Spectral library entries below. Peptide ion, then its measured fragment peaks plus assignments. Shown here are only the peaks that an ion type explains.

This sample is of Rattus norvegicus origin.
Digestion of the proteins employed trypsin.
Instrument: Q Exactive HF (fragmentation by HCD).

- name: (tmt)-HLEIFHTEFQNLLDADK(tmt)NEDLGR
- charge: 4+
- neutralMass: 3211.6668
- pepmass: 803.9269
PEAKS
{110.072, 1.00} [imm H]
{799.671, 0.45} [p-NH3++++]
{230.170, 0.36} [whole tag]
{345.225, 0.30} [y3]
{869.508, 0.27} [b5]
{623.834, 0.22} [y9++]
{722.443, 0.20} [b4]
{530.802, 0.17} [y7++]
{120.081, 0.17} [imm F]
{1104.063, 0.16} [y17++]
{618.833, 0.16} [b8++]
{851.454, 0.16} [y13++]
{989.018, 0.15} [y15++]
{503.788, 0.15} [b6++]
{554.311, 0.13} [b7++]
{609.826, 0.12} [b8-H2O++]
{1019.527, 0.12} [b15++]
{737.890, 0.11} [y11++]
{1053.535, 0.11} [y16++]
//
Match confidence: almost certain